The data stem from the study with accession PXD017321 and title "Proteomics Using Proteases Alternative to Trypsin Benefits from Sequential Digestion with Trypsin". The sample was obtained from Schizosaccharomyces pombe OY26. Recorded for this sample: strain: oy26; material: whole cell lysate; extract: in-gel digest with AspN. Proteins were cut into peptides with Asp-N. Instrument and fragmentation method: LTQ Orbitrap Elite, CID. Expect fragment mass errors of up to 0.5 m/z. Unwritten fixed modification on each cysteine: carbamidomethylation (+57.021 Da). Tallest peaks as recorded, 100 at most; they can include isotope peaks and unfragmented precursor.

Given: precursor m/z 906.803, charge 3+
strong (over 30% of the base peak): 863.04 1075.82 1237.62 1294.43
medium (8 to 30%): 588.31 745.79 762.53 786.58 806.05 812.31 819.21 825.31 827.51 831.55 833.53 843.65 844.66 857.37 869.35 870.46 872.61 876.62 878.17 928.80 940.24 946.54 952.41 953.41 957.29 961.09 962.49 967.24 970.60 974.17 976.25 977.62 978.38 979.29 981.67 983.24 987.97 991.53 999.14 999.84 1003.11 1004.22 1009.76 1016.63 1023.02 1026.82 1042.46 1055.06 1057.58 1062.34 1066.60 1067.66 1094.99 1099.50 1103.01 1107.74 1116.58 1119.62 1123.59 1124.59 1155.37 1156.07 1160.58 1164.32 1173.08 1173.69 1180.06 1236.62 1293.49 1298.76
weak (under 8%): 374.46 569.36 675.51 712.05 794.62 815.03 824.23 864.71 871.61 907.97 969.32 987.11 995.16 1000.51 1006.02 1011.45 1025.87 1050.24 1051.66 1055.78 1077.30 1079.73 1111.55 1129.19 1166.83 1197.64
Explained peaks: 374.46 is y(3); 569.36 is b(6); 588.31 is y(5); 675.51 is y(6); 762.53 is y(7); 876.62 is y(8); 952.41 is b(10); 977.62 is y(9); 979.29 is b(19)++; 1075.82 is y(20)++; 1116.58 is b(22)++; 1124.59 is y(10); 1173.08 is b(23)++; 1237.62 is b(24)++; 1298.76 is y(12)
Match: DLGPDAPSQAKNILSSFTNSSTLKLN
Confidence in the match: 99%
Elemental formula: C117H192N32O42
Explained intensity: 24%
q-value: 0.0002
Protein match: Probable coatomer subunit epsilon (sec28, O74767)
Position in protein: 242-267
Organism: Schizosaccharomyces pombe
Neutral mass: 2717.387 Da